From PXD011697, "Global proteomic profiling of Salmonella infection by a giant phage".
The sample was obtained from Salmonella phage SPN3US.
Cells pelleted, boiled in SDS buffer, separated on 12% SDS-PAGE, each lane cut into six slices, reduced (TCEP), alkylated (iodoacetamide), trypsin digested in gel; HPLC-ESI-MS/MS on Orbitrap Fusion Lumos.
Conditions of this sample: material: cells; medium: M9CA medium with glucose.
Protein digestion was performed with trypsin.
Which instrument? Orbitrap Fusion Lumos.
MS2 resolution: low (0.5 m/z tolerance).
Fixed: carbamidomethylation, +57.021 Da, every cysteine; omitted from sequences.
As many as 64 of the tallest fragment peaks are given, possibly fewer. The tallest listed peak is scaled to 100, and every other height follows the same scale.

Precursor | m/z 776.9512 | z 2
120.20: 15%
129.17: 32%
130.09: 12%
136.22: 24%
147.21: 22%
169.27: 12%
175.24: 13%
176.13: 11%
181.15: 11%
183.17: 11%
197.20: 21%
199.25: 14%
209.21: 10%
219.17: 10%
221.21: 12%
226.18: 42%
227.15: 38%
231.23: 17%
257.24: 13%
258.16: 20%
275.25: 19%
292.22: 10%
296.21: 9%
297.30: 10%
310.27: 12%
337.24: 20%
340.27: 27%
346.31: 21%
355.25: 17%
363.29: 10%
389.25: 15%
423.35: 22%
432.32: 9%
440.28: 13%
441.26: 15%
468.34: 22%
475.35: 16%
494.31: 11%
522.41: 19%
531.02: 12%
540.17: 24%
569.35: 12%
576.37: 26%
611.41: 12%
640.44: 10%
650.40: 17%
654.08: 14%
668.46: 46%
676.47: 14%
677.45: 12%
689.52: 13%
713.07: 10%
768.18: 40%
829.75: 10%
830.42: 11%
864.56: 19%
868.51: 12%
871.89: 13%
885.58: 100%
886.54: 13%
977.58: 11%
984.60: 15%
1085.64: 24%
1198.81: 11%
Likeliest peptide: KPEITVPVITEAQK
Posterior probability: 99%
Lower-ranked matches: -
PTMs: none | Calculated monoisotopic mass: 1551.8872 Da | Precursor error: +0.4 ppm | Matched intensity: 56% | Bond coverage: 12 of 13 | Measured neutral mass: 1551.888 Da | Order taken from the database: P7-V8
Ion assignments: 129.17 -> y1-H2O, 147.21 -> y1, 209.21 -> b2-NH3, 226.18 -> b2, 257.24 -> y2-H2O, 258.16 -> y2-NH3, 275.25 -> y2, 337.24 -> b3-H2O, 346.31 -> y3, 355.25 -> b3, 440.28 -> a4, 468.34 -> b4, 475.35 -> y4, 569.35 -> b5, 576.37 -> y5, 640.44 -> a6, 650.40 -> b6-H2O, 668.46 -> b6, 689.52 -> y6, 713.07 -> y13^2+, 768.18 -> p-H2O^2+, 864.56 -> b8, 868.51 -> y8-NH3, 885.58 -> y8, 886.54 -> y8 M+1, 977.58 -> b9, 984.60 -> y9, 1085.64 -> y10, 1198.81 -> y11